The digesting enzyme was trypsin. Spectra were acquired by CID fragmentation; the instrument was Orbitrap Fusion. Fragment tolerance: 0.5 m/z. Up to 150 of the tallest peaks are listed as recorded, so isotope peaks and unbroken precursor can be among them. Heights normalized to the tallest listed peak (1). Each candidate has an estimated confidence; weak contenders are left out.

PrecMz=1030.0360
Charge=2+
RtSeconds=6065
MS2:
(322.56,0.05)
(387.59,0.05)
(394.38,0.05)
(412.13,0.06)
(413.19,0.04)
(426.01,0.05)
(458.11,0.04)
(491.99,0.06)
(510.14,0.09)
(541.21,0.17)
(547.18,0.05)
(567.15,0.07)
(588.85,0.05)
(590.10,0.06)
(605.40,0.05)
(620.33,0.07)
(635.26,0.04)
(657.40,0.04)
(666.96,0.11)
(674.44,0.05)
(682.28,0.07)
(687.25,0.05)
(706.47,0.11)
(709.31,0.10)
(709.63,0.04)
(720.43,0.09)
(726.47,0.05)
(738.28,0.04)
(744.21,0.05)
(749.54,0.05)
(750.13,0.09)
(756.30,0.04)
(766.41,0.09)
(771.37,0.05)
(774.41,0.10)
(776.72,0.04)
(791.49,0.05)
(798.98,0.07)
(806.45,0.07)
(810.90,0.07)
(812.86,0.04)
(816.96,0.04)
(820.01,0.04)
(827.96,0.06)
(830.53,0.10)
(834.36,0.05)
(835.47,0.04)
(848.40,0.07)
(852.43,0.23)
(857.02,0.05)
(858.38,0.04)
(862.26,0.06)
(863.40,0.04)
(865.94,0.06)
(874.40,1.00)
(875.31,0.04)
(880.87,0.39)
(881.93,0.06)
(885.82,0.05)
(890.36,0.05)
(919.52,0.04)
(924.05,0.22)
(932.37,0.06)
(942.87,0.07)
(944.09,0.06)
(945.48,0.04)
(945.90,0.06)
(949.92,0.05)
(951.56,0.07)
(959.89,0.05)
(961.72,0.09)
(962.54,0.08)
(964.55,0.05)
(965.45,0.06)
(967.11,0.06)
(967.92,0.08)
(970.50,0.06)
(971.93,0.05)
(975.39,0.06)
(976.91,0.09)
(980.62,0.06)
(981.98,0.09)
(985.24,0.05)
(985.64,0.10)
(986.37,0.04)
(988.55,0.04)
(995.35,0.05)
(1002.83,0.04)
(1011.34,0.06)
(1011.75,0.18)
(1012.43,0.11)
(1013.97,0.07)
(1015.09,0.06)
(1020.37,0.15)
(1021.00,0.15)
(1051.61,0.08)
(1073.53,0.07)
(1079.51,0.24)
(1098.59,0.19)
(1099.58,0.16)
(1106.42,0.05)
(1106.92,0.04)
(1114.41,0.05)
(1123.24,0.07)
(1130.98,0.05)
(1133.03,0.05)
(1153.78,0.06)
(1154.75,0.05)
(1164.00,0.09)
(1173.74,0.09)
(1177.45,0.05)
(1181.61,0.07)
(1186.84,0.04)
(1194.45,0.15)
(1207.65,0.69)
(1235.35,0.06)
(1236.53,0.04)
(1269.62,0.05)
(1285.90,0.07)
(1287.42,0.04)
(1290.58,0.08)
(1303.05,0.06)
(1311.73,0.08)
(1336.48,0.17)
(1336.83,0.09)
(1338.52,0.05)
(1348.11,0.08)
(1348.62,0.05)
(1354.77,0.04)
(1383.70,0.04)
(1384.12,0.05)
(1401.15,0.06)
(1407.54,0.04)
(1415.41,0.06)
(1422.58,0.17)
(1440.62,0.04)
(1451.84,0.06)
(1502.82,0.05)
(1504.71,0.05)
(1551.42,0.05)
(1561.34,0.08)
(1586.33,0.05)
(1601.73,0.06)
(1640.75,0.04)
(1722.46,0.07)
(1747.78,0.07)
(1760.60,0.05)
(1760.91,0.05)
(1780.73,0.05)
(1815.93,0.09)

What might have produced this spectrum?
- LVVPENAEPGM[Oxidation]SLTFTLPK (confidence 98%)

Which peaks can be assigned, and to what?
874.40: y16^2, 1207.65: y11, 852.43: b8, 924.05: y17^2, 1021.00: precursor-18^2, 706.47: y6, 1336.83: y12, 1815.93: b17, 1747.78: y16, 1601.73: b15, 834.36: b8-18, 1504.71: y14-17, 605.40: y5, 988.55: b10-18, 635.26: b6-17

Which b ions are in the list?
b8, b15 and b17.

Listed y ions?
y5, y6, y11, y12, y16 and y17.

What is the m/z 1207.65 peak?
The peak at m/z 1207.65 belongs to y11, i.e. the last 11 residues (PGMSLTFTLPK), charge 1+.

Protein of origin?
PH domain-containing protein (AB1Y20_016544, A0AB34IDU8), residues 232 to 250.